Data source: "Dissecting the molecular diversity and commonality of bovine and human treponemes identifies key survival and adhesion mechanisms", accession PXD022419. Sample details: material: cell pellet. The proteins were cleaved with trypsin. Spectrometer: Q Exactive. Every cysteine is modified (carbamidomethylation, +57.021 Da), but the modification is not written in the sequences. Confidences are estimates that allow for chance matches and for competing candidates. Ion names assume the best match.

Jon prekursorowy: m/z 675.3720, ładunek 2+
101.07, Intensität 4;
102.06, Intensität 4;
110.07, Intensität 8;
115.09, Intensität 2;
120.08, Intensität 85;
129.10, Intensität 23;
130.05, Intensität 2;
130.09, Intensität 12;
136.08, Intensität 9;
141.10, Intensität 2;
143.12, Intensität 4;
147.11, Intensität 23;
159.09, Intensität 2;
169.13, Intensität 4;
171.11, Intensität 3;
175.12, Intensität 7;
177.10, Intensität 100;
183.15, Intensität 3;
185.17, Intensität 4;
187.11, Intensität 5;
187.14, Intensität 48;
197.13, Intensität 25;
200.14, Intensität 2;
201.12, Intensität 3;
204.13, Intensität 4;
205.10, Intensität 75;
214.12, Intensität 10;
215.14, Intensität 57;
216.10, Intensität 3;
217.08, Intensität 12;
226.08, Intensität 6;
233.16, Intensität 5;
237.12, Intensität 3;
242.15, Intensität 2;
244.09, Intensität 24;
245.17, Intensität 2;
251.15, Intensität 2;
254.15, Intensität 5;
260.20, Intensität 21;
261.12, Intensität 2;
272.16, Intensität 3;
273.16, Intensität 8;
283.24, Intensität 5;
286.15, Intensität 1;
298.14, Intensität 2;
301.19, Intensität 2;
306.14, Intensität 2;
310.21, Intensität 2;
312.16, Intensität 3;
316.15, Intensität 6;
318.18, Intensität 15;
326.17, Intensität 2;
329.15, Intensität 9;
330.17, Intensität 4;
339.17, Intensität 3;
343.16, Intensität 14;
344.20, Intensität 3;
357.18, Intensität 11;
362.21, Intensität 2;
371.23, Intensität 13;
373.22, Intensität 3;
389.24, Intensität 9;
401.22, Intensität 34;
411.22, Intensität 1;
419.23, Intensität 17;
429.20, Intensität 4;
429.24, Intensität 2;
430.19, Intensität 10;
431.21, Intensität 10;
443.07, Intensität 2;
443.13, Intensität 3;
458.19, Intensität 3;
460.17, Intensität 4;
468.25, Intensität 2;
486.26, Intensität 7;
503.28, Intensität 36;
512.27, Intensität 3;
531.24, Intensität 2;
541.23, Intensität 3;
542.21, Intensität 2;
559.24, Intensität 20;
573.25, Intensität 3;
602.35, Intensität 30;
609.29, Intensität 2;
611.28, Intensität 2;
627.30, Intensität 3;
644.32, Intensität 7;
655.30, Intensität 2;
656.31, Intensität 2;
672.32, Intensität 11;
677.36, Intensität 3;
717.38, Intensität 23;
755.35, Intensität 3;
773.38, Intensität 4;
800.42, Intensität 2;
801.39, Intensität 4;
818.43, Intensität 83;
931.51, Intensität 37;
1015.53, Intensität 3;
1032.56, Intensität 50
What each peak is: 147.11 y1 +K | 260.20 y2 +L | 389.24 y3 +E | 503.28 y4 +N | 602.35 y5 +V | 717.38 y6 +D | 818.43 y7 +T | 931.51 y8 +I | 1032.56 y9 +T | 205.10 b2 +GF | 318.18 b3 +I | 419.23 b4 +T | 129.10 y1-H2O | 130.09 y1-NH3 | 371.23 y3-H2O | 486.26 y4-NH3 | 800.42 y7-H2O | 1015.53 y9-NH3 | 401.22 b4-H2O | 177.10 a2 | 187.14 int. IT-CO | 197.13 int. IT-H2O | 214.12 int. VN | 215.14 int. IT | 216.10 int. NE-CO | 217.08 int. TD | 226.08 int. NE-H2O | 244.09 int. NE | 298.14 int. TDV-H2O | 312.16 int. ITD-H2O | 316.15 int. TDV | 329.15 int. DVN | 330.17 int. ITD | 339.17 int. NEL-H2O | 343.16 int. VNE | 344.20 int. FIT-H2O | 357.18 int. NEL | 362.21 int. FIT | 429.24 int. ITDV | 430.19 int. TDVN | 431.21 int. TITD | 458.19 int. DVNE | 102.06 imm. E | 120.08 imm. F
First choice: GFITITDVNELK
Estimated confidence: 99%
Mods: none
Formula: C61H100N14O20
Precursor error: +4.2 ppm
Cleavages seen: 10 of 11
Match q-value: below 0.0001
Neutral mass: 1348.729 Da